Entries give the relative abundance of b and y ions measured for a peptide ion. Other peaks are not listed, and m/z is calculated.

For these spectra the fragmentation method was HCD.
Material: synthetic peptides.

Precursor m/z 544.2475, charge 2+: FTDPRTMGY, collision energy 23
<peaks>
182.081 : 28 "y1";
239.103 : 15 "y2";
249.123 : 43 "b2";
362.676 : 3 "y6^2";
364.150 : 19 "b3";
370.143 : 2 "y3";
420.189 : 5 "y7^2";
425.200 : 2 "b7^2";
470.713 : 4 "y8^2";
617.304 : 2 "b5";
627.292 : 2 "y5";
718.352 : 3 "b6";
724.345 : 100 "y6";
839.372 : 72 "y7";
849.392 : 15 "b7";
906.414 : 13 "b8";
940.419 : 21 "y8"
</peaks>

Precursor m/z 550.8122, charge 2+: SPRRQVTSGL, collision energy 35
<peaks>
132.102 : 50 "y1";
189.123 : 100 "y2";
276.155 : 50 "y3";
313.180 : 33 "b5^2";
377.203 : 33 "y4";
485.265 : 50 "b9^2";
507.296 : 33 "y9^2";
760.431 : 33 "y7"
</peaks>

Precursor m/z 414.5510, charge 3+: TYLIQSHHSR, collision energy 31
<peaks>
175.119 : 11 "y1";
200.109 : 3 "y3^2";
262.151 : 23 "y2";
265.118 : 40 "b2";
268.638 : 11 "y4^2";
312.154 : 13 "y5^2";
376.183 : 40 "y6^2";
378.202 : 4 "b3";
399.210 : 44 "y3";
432.725 : 92 "y7^2";
489.267 : 100 "y8^2";
536.269 : 30 "y4";
570.799 : 14 "y9^2";
623.301 : 87 "y5";
751.359 : 97 "y6";
864.443 : 15 "y7"
</peaks>

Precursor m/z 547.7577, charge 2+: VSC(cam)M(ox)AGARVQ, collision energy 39
<peaks>
147.076 : 40 "y1";
187.108 : 10 "b2";
246.145 : 7 "y2";
347.138 : 4 "b3";
374.692 : 2 "y7^2";
402.246 : 14 "y3";
454.707 : 6 "y8^2";
473.283 : 14 "y4";
530.305 : 76 "y5";
601.342 : 100 "y6";
748.377 : 30 "y7";
849.371 : 4 "b8";
908.408 : 5 "y8";
995.440 : 6 "y9"
</peaks>

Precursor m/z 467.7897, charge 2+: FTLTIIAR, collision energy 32
<peaks>
175.119 : 24 "y1";
246.156 : 7 "y2";
249.123 : 34 "b2";
359.240 : 19 "y3";
472.324 : 34 "y4";
573.372 : 89 "y5";
686.456 : 100 "y6";
787.504 : 35 "y7"
</peaks>

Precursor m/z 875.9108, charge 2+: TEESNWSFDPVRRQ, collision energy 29
<peaks>
147.076 : 2 "y1";
231.098 : 4 "b2";
303.178 : 3 "y2";
360.140 : 3 "b3";
447.172 : 2 "b4";
561.215 : 4 "b5";
595.807 : 2 "y9^2";
652.828 : 2 "y10^2";
655.400 : 100 "y5";
696.344 : 12 "y11^2";
747.294 : 6 "b6";
760.866 : 16 "y12^2";
770.427 : 2 "y6";
802.876 : 6 "b13^2";
825.387 : 1 "y13^2";
834.326 : 2 "b7";
1004.527 : 2 "y8";
1096.422 : 18 "b9"
</peaks>